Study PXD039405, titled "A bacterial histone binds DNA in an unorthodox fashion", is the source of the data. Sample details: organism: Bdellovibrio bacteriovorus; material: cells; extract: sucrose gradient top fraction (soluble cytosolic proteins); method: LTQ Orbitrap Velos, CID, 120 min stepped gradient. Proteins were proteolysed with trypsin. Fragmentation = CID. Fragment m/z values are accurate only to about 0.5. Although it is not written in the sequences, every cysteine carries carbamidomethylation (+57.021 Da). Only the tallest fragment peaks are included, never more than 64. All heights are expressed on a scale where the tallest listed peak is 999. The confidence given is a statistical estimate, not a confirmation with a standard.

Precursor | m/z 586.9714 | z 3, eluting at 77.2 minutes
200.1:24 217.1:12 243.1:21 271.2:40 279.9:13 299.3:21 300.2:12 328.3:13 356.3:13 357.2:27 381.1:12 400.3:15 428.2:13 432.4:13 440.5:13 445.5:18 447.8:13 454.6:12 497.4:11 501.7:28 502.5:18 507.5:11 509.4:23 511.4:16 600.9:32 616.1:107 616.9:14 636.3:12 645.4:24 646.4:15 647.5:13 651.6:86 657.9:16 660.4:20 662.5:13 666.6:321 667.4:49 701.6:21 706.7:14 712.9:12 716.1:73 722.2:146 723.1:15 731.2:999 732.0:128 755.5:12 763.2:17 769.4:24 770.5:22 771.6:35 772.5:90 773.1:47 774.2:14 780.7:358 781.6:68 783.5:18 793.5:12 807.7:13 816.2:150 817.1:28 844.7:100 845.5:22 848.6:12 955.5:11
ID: AGAVETVELESDNRIR
Estimated probability: 99%
Mods: none
Chemical formula: C72H123N23O28
Precursor error: +0.9 ppm
Explained intensity: 63%
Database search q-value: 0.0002
Species: Bdellovibrio bacteriovorus
Peak annotations:
501.7	y8^2+
616.1	y10^2+ +VE
666.6	y11^2+ +T
731.2	y12^2+ +E
780.7	y13^2+ +V
816.2	y14^2+ +A
844.7	y15^2+ +G
200.1	b3 +AGA
299.3	b4 +V
722.2	y12-18^2+ or y12-17^2+